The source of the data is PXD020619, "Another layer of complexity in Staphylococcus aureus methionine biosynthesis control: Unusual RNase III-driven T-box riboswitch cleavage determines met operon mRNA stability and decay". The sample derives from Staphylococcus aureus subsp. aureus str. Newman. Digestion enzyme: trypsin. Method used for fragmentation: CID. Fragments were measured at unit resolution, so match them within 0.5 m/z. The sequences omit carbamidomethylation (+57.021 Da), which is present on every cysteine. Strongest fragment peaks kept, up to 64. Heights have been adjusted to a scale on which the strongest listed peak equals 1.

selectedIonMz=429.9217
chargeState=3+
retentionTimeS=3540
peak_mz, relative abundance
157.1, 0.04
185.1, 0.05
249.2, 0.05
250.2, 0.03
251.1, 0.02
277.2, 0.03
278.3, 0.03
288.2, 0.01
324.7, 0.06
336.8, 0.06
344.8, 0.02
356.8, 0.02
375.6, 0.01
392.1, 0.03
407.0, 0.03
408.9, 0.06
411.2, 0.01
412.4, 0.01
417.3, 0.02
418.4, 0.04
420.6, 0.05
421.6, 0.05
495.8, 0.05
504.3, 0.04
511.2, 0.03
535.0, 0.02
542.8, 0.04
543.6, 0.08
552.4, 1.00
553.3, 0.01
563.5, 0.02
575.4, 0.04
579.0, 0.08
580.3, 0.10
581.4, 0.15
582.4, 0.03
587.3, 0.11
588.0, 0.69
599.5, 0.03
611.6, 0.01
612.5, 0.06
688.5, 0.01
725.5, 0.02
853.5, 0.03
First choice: IALHQLTENIK[Label:13C(6)15N(2)]
Conf.: very strong, 99%
Modified residues: a heavy SILAC label on K11
Elemental formula: C51[13C]6H98N14[15N]2O17
Precursor error: -0.4 ppm
Intensity explained: 57%
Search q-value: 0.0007
Organism: Staphylococcus aureus
Precursor neutral mass: 1286.743 Da
Fragment ions: y9++ at 552.4, y10++ at 588.0, y5 at 612.5, y8++ at 495.8, b2 at 185.1, a2 at 157.1, y7 at 853.5, y6 at 725.5